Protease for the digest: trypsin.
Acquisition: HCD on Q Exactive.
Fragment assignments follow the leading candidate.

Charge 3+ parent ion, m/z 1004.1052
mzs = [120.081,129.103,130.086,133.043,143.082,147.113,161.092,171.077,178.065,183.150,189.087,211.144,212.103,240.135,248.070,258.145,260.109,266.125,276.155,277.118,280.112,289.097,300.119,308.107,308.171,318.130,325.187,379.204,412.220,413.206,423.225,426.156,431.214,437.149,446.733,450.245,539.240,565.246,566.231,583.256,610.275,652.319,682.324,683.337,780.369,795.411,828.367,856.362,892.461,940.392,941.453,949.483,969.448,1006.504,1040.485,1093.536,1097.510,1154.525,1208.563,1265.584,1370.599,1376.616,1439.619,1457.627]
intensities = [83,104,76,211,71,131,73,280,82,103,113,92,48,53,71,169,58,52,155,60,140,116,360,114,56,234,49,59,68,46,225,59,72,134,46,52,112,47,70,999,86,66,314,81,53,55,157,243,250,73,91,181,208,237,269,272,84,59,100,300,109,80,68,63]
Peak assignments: 147.113 y(1)+ +K, 276.155 y(2)+ +E, 423.225 y(3)+ +F, 583.256 y(4)+ +C(+57.02), 682.324 y(5)+ +V, 795.411 y(6)+ +L, 892.461 y(7)+ +P, 446.733 y(7)++, 949.483 y(8)+ +G, 1006.504 y(9)+ +G, 1093.536 y(10)+ +S, 1208.563 y(11)+ +D, 1265.584 y(12)+ +G, 189.087 b(2)+ +ST, 318.130 b(3)+ +E, 431.214 b(4)+ +L, 856.362 b(8)+, 969.448 b(9)+ +L, 1040.485 b(10)+ +A, 1097.510 b(11)+ +G, 1154.525 b(12)+ +G, 1370.599 b(14)+ +TD, 1457.627 b(15)+ +S, 129.103 y(1)-H2O+, 130.086 y(1)-NH3+, 258.145 y(2)-H2O+, 565.246 y(4)-H2O+, 566.231 y(4)-NH3+, 1376.616 y(13)-NH3+, 171.077 b(2)-H2O+, 300.119 b(3)-H2O+, 413.206 b(4)-H2O+, 1439.619 b(15)-H2O+, 161.092 a(2)+, 828.367 a(8)+, 941.453 a(9)+, 183.150 int. PL-CO, 211.144 int. PL, 212.103 int. GGP, 248.070 int. SC(+57.02), 260.109 int. VC(+57.02), 266.125 int. AGH, 277.118 int. FE, 280.112 int. C(+57.02)F-CO, 289.097 int. C(+57.02)Q, 308.107 int. C(+57.02)F, 308.171 int. GHL, 325.187 int. GGPL, 426.156 int. C(+57.02)AGH, 437.149 int. C(+57.02)FE, 120.081 immonium F, 133.043 immonium C(cam)
Possible identities:
* STELC(+57.02)AGHLAGGTDSC(+57.02)QGDSGGPLVC(+57.02)FEK: firm, 99%
Mods: carbamidomethylation on C5, carbamidomethylation on C16 and carbamidomethylation on C26 | Calculated monoisotopic mass: 3009.2903 Da | Intensity explained: 90% | Bond coverage: 22 of 28 | Observed mass: 3009.294 Da